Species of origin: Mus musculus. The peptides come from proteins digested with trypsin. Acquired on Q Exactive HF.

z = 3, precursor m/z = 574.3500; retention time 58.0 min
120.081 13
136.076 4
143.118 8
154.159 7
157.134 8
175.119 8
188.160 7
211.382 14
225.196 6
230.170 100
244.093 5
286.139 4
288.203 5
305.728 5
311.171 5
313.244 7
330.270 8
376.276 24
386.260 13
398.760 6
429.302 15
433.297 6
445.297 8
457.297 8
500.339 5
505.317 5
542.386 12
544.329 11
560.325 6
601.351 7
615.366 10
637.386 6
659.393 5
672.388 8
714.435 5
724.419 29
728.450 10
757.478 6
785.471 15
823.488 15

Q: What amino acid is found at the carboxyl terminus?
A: It is phenylalanine (F).

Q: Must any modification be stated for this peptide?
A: Yes - a TMT 6/10/11-plex tag on K3 and a TMT 6/10/11-plex tag on K10.

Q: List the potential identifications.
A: LAK[TMT6plex]ADGIVSK[TMT6plex]NF
Conf.: almost certain, 99%
Close rivals: none in contention

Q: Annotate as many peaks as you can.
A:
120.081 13 immonium F
136.076 4 n/a
143.118 8 n/a
154.159 7 n/a
157.134 8 a2
175.119 8 n/a
188.160 7 n/a
211.382 14 n/a
225.196 6 n/a
230.170 100 tag ion
244.093 5 internal ADG
286.139 4 internal DGI
288.203 5 n/a
305.728 5 n/a
311.171 5 n/a
313.244 7 n/a
330.270 8 n/a
376.276 24 n/a
386.260 13 n/a
398.760 6 n/a
429.302 15 n/a
433.297 6 n/a
445.297 8 n/a
457.297 8 n/a
500.339 5 internal AK[TMT6plex]A
505.317 5 n/a
542.386 12 b3
544.329 11 internal K[TMT6plex]AD
560.325 6 n/a
601.351 7 internal K[TMT6plex]ADG
615.366 10 internal AK[TMT6plex]AD
637.386 6 y3
659.393 5 n/a
672.388 8 n/a
714.435 5 n/a
724.419 29 y4
728.450 10 b5
757.478 6 a6
785.471 15 b6
823.488 15 y5